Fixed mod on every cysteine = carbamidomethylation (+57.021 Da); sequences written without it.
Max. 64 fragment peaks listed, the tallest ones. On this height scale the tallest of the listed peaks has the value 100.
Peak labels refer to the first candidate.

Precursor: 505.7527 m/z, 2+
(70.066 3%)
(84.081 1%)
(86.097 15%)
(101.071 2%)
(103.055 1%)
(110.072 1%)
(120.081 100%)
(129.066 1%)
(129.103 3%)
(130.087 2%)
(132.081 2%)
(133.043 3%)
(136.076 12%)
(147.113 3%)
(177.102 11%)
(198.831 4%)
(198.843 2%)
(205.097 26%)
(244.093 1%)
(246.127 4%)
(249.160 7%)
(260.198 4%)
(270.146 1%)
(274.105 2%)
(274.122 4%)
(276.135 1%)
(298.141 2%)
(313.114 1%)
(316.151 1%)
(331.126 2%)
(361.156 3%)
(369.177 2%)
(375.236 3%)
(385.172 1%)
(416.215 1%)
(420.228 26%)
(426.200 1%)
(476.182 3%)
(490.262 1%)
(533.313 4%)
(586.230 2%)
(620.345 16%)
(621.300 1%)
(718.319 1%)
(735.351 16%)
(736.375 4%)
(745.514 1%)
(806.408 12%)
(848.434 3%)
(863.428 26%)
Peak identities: 147.113 (y1), 260.198 (y2), 420.228 (y3), 533.313 (y4), 620.345 (y5), 806.408 (y7), 863.428 (y8), 205.097 (b2), 276.135 (b3), 129.103 (y1-H2O), 130.087 (y1-NH3), 177.102 (a2), 101.071 (int. GA-CO), 129.066 (int. GA), 244.093 (int. GAD), 246.127 (int. IC-CO), 274.105 (int. ADS), 274.122 (int. IC), 298.141 (int. DSI-H2O), 316.151 (int. DSI), 331.126 (int. GADS), 361.156 (int. SIC), 476.182 (int. DSIC), 84.081 (immonium K-NH3), 86.097 (immonium L/I), 120.081 (immonium F), 133.043 (immonium C(cam))
First choice: FGADSICIK
Confidence: 99%
Modified residues: only the fixed ones; Monoisotopic mass: 1009.4903 Da; Share of listed intensity explained: 80%; Bonds covered: 8 of 8; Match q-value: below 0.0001; Precursor neutral mass: 1009.491 Da

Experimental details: Proteins were digested with trypsin. Run on Q Exactive.